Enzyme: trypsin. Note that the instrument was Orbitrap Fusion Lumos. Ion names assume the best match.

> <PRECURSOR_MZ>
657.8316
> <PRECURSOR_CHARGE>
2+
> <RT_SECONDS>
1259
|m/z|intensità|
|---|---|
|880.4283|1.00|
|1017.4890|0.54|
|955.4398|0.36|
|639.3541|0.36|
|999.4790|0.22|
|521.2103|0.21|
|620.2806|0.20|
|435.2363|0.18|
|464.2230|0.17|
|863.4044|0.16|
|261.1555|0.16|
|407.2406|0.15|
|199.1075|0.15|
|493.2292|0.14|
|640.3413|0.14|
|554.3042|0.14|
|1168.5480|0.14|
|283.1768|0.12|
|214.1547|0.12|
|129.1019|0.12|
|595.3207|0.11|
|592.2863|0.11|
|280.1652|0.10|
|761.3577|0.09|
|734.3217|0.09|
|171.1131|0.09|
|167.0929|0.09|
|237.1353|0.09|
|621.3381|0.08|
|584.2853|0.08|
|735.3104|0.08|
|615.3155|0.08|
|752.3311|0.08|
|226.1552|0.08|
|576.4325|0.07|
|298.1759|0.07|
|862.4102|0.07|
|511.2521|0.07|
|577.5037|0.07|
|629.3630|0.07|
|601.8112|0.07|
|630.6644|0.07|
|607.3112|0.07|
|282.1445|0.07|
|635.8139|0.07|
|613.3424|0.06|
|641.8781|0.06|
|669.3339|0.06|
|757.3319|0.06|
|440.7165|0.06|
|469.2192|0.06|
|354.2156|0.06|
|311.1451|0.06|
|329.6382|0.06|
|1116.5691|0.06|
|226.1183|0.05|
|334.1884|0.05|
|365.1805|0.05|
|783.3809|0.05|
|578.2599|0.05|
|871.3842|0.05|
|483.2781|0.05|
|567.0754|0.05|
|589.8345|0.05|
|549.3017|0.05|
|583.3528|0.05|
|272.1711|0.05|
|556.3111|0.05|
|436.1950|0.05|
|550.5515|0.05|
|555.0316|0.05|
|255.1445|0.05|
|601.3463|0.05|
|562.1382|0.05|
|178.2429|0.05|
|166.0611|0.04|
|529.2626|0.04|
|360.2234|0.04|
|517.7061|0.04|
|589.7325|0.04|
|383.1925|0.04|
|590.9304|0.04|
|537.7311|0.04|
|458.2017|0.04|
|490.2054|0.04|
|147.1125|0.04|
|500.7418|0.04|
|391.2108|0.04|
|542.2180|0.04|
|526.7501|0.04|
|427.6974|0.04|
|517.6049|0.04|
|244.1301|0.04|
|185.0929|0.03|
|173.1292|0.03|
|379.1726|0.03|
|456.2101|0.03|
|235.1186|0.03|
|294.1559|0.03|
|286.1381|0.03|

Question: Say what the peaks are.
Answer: 147.1125: y1, 261.1555: y2, 360.2234: y3, 554.3042: y4, 669.3339: y5, 783.3809: y6, 880.4283: y7, 440.7165: y7 2+, 1017.4890: y8, 607.3112: y10 2+, 199.1075: b2, 298.1759: b3, 435.2363: b4, 761.3577: b7, 955.4398: b8, 1168.5480: b10, 129.1019: y1-H2O, 244.1301: y2-NH3, 862.4102: y7-H2O, 863.4044: y7-NH3, 999.4790: y8-H2O, 280.1652: b3-H2O, 469.2192: b8-H2O 2+, 171.1131: a2, 407.2406: a4, 235.1186: internal HP, 237.1353: internal VH, 294.1559: internal H[Carbamidomethyl]V, 334.1884: internal PVH, 521.2103: internal PNDH[Carbamidomethyl], 620.2806: internal PNDH[Carbamidomethyl]V, 734.3217: internal PNDH[Carbamidomethyl]VN

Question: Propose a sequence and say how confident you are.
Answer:
1) TPVHPNDH[Carbamidomethyl]VNK - fairly high, 90%